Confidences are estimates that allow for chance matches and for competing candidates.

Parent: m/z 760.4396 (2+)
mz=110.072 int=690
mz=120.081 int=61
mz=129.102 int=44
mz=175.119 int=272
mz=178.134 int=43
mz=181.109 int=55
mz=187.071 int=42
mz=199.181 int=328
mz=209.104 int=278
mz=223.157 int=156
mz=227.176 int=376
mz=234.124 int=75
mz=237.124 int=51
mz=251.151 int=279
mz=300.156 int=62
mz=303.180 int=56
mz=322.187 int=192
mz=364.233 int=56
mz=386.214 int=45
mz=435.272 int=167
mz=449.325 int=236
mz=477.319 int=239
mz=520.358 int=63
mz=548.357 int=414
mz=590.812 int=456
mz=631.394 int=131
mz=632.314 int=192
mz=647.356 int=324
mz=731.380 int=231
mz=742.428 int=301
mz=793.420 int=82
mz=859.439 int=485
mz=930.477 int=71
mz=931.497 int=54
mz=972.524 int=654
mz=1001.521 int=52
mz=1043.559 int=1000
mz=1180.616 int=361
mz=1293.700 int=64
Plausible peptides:
1) LILHALQVNTNAGR, 0.99
Modifications: none
Monoisotopic mass: 1518.8631 Da
Mass error: +1.0 ppm
Bond coverage: 9 of 13
Order not fixed by the main ion series: N9-N11, A12-G13
Explained peaks: 175.119 = y1+ +R, 303.180 = y3+ +AG, 632.314 = y6+ +NTN, 731.380 = y7+ +V, 859.439 = y8+ +Q, 972.524 = y9+ +L, 1043.559 = y10+ +A, 1180.616 = y11+ +H, 590.812 = y11++, 1293.700 = y12+ +L, 647.356 = y12++, 227.176 = b2+ +LI, 477.319 = b4+ +LH, 548.357 = b5+ +A, 199.181 = a2+, 449.325 = a4+, 520.358 = a5+, 181.109 = int. HA-CO, 209.104 = int. HA, 223.157 = int. LH-CO, 251.151 = int. LH, 322.187 = int. LHA, 364.233 = int. ILH, 435.272 = int. ILHA, 110.072 = imm(H)

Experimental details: The sample was obtained from Paracoccus denitrificans PD1222. Experimental condition: strain: PD1222; material: cells; time: mid-exponential phase; extract: SDS lysate, tryptic peptides (SP3). Digestion: trypsin. Instrument of acquisition: Q Exactive.